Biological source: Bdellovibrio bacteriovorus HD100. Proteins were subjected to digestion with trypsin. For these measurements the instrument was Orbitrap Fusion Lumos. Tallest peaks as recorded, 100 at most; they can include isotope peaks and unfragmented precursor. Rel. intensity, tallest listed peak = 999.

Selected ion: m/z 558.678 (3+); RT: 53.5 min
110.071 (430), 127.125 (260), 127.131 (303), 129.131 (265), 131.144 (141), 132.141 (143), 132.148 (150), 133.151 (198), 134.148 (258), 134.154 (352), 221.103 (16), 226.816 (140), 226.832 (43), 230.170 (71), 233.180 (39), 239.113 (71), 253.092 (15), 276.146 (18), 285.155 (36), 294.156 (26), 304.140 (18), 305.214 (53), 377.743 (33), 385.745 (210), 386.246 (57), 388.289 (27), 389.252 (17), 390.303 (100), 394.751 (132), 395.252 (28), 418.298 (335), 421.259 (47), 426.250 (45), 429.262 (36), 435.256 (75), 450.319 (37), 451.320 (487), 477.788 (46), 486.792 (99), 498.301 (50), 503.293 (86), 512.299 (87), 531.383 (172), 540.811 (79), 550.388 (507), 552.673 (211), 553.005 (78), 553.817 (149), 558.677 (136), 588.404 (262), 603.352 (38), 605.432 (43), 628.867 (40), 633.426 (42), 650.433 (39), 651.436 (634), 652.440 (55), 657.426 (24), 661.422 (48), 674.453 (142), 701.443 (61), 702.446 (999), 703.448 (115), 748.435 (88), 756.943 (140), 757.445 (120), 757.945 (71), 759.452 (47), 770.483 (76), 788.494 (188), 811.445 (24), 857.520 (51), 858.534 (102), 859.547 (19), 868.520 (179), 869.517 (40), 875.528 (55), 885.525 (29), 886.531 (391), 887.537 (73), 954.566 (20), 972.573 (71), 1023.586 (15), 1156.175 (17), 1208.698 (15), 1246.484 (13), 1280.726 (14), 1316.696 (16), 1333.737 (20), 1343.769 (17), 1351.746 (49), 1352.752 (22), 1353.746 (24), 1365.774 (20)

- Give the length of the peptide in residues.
  Length: 10 residues.

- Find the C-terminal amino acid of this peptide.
  That is lysine (K).

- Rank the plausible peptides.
  (tmtpro)-ILGNPSHTVK(tmtpro)
Reliability: 0.99

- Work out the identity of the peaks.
  702.446 = b(4) | 651.436 = y(3) | 550.388 = y(2) | 451.320 = y(1) | 110.071 = imm H | 886.531 = b(6) | 134.154 = reporter | 418.298 = b(1) | 127.131 = reporter | 129.131 = reporter | 588.404 = b(3) | 127.125 = reporter | 134.148 = reporter | 552.673 = prec-H2O+++ | 385.745 = y(4)-H2O++ | 133.151 = reporter | 788.494 = y(4) | 868.520 = b(6)-H2O | 531.383 = b(2) | 132.148 = reporter | 553.817 = b(8)-H2O++ | 132.141 = reporter | 674.453 = a(4) | 131.144 = reporter | 558.677 = prec+++ | 394.751 = y(4)++ | 703.448 = b(4) M+1 | 858.534 = a(6) | 390.303 = a(1) | 486.792 = y(6)++ | 512.299 = b(7)++ | 503.293 = b(7)-H2O++ | 553.005 = prec-H2O+++ M+1 | 770.483 = y(4)-H2O | 887.537 = b(6) M+1 | 239.113 = int(HT) | 972.573 = y(6) | 386.246 = y(4)-H2O++ M+1 | 652.440 = y(3) M+1 | 875.528 = y(5) | 305.214 = intact tag | 857.520 = y(5)-H2O | 477.788 = y(6)-H2O++ | 633.426 = y(3)-H2O | 869.517 = b(6)-H2O M+1 | 628.867 = y(9)++ | 603.352 = b(9)-H2O++ | 285.155 = int(LGN) | 429.262 = y(5)-H2O++ | 395.252 = y(4)++ M+1 | 954.566 = y(6)-H2O | 221.103 = int(HT-H2O) | 1023.586 = b(7)

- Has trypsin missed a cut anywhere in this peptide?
  Missed sites: 0.

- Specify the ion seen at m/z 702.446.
  m/z 702.446 = b(4); the first 4 residues (ILGN), charge 1+.

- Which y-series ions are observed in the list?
  y1, y2, y3, y4, y5, y6 and y9.